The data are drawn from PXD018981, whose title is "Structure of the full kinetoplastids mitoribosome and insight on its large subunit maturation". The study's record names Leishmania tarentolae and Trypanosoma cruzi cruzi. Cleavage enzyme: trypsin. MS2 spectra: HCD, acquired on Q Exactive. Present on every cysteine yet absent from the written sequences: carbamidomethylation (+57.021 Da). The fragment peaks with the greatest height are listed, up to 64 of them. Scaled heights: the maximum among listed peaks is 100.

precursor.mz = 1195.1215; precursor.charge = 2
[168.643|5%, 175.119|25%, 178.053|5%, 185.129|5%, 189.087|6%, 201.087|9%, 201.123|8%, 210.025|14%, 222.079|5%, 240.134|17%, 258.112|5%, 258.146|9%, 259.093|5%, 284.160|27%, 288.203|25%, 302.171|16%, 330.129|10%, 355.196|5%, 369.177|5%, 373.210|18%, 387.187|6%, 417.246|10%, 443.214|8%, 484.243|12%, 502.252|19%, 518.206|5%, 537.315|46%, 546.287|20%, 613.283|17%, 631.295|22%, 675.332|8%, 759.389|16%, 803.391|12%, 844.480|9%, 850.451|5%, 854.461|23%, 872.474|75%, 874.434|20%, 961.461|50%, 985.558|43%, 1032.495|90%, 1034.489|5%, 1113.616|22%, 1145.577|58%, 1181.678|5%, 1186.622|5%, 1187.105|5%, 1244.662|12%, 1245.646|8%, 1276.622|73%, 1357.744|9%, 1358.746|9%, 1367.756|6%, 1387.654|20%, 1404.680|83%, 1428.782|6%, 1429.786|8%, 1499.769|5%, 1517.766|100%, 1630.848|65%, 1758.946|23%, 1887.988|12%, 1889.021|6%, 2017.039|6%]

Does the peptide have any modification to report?
None.

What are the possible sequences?
TSLAEEKLLQMIASAQEEELR
Assignment confidence: 99%
Other contenders: none found

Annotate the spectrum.
y1 at 175.119, int LA at 185.129, b2 at 189.087, int AE at 201.087, int SL at 201.123, int EK-H2O at 240.134, int EK at 258.146, int EE at 259.093, b3-H2O at 284.160, y2 at 288.203, b3 at 302.171, int AEE at 330.129, b4-H2O at 355.196, int EEK-H2O at 369.177, b4 at 373.210, int EEK at 387.187, y3 at 417.246, int LAEE at 443.214, b5-H2O at 484.243, b5 at 502.252, y4 at 546.287, b6-H2O at 613.283, b6 at 631.295, y5 at 675.332, b7 at 759.389, y6 at 803.391, a8 at 844.480, b8-H2O at 854.461, b8 at 872.474, y7 at 874.434, y8 at 961.461, b9 at 985.558, y9 at 1032.495, b10 at 1113.616, y10 at 1145.577, b11 at 1244.662, y11 at 1276.622, b12 at 1357.744, b12 M+1 at 1358.746, y12-NH3 at 1387.654, y12 at 1404.680, b13 at 1428.782, b13 M+1 at 1429.786, y13 at 1517.766, y14 at 1630.848, y15 at 1758.946, y16 at 1887.988, y17 at 2017.039

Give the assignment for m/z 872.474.
m/z 872.474, ion b8, the first 8 residues (TSLAEEKL), charge 1+.

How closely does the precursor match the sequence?
Calculated m/z: 1195.1176; error: +3.3 ppm.